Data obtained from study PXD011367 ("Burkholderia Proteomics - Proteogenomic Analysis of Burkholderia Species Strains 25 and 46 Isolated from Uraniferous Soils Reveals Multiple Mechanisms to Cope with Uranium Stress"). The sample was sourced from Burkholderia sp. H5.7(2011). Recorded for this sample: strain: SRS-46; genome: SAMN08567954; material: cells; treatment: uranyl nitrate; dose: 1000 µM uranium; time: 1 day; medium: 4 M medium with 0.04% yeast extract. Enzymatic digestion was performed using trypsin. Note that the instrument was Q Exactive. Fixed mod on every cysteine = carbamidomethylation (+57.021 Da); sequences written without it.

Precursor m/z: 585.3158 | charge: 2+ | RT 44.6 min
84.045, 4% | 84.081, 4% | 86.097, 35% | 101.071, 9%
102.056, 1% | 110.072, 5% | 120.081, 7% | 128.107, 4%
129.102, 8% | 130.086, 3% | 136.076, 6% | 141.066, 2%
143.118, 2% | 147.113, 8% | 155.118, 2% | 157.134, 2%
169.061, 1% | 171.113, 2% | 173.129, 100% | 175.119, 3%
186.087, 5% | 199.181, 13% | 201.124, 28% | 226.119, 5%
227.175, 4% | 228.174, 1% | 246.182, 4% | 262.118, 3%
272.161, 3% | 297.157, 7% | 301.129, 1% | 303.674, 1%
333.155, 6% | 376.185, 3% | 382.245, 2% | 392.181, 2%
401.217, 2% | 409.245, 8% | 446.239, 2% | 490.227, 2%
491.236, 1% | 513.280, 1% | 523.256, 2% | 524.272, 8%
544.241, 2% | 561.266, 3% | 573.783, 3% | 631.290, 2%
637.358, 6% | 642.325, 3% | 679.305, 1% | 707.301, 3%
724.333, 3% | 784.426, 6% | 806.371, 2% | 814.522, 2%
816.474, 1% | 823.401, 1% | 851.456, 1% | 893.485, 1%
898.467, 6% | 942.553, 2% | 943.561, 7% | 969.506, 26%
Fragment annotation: 84.08 is K-NH3 immonium; 86.10 is L/I immonium; 120.08 is F immonium; 129.10 is y(1)-H2O; 130.09 is y(1)-NH3; 136.08 is Y immonium; 143.12 is VA-CO internal; 147.11 is y(1); 171.11 is VA internal; 173.13 is a(2); 186.09 is AN internal; 201.12 is b(2); 246.18 is y(2); 262.12 is NF internal; 272.16 is b(3); 333.16 is ANF internal; 376.19 is FLD internal; 392.18 is LDY internal; 409.25 is y(3); 446.24 is ANFL internal; 490.23 is NFLD internal; 524.27 is y(4); 637.36 is y(5); 784.43 is y(6); 898.47 is y(7); 969.51 is y(8)
Putative peptide: TVANFLDYVK
How sure: 0.99
Chemical formula: C55H84N12O16; Monoisotopic mass: 1168.6128 Da; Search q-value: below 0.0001; Neutral mass: 1168.617 Da